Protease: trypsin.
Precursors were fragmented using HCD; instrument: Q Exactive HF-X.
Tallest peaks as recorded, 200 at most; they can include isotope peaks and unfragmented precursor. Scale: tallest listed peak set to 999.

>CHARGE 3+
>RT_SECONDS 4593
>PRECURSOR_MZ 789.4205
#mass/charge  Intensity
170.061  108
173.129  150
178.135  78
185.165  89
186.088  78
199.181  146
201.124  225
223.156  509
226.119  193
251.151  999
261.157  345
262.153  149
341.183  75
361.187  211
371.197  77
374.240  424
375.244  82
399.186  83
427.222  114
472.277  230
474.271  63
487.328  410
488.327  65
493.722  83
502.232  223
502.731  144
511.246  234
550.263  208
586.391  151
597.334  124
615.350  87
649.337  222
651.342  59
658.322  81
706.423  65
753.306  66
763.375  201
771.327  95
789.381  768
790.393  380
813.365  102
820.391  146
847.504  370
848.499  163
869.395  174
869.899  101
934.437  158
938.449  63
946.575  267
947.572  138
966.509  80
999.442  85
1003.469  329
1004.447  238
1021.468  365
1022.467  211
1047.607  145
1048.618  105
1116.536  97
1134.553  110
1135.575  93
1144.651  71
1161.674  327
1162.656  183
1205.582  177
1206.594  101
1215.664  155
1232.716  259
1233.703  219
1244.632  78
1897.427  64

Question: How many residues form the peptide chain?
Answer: 22 residues.

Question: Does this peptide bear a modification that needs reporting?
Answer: No, there is none to report.

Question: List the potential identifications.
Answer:
1. HLPSDVNGNSLANTVNFVILNK [0.99]

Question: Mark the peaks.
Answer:
251.151: b2
223.156: a2
374.240: y3
487.328: y4
847.504: y7
1021.468: b10
261.157: y2
1003.469: b10-H2O
1161.674: y10
946.575: y8
1232.716: y11
1004.447: b10-NH3
511.246: b10++
201.124: internal-SL
502.232: b10-H2O++
649.337: b6
361.187: internal-VNF
1022.467: b10 13C
550.263: b5
763.375: b7
1205.582: b12
934.437: b9
1215.664: y11-NH3
586.391: y5
173.129: internal-SL-CO
820.391: b8
1047.607: y9
502.731: b10-H2O++ 13C
947.572: y8 13C
1134.553: b11
1048.618: y9 13C
1206.594: b12 13C
1116.536: b11-H2O
399.186: internal-PSDV
375.244: y3 13C
966.509: y18++
186.088: internal-AN
1144.651: y10-NH3
488.327: y4 13C
474.271: internal-NFVI

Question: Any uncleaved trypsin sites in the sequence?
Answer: No site was missed.